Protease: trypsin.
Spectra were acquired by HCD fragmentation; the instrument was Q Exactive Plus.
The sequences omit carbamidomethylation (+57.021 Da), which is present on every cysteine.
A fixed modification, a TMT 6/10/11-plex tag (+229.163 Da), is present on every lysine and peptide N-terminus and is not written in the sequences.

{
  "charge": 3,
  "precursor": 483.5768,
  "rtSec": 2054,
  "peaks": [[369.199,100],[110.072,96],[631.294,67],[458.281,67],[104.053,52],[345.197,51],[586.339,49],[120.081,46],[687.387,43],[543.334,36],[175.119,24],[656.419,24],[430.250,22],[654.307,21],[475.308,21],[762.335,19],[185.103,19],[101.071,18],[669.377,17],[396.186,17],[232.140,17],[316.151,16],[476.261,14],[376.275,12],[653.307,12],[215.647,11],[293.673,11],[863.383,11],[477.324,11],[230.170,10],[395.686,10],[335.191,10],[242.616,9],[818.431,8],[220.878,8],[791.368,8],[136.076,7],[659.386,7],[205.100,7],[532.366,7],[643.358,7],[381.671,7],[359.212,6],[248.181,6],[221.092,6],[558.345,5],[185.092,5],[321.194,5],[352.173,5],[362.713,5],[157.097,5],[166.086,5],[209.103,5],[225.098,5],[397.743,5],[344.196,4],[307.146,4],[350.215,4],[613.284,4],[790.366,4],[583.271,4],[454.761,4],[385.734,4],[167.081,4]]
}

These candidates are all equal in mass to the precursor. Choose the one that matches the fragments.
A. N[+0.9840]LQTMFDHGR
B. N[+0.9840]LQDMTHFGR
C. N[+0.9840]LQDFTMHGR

Answer: A
Compare the matched b and y ions: 15 for A, 6 for B and 8 for C.

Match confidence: 99%
Fragment ions:
- 101.071: imm(Q)
- 104.053: imm(M)
- 110.072: imm(H)
- 120.081: imm(F)
- 175.119: y1
- 185.103: y3²⁺
- 230.170: tag ion
- 232.140: y2
- 242.616: y4²⁺
- 307.146: y5-H2O²⁺
- 316.151: y5²⁺
- 345.197: b1
- 352.173: y3-NH3
- 369.199: y3
- 381.671: y6²⁺
- 458.281: b2
- 558.345: a3
- 586.339: b3
- 613.284: y5-H2O
- 631.294: y5
- 669.377: b4-H2O
- 687.387: b4
- 762.335: y6
- 818.431: b5
- 863.383: y7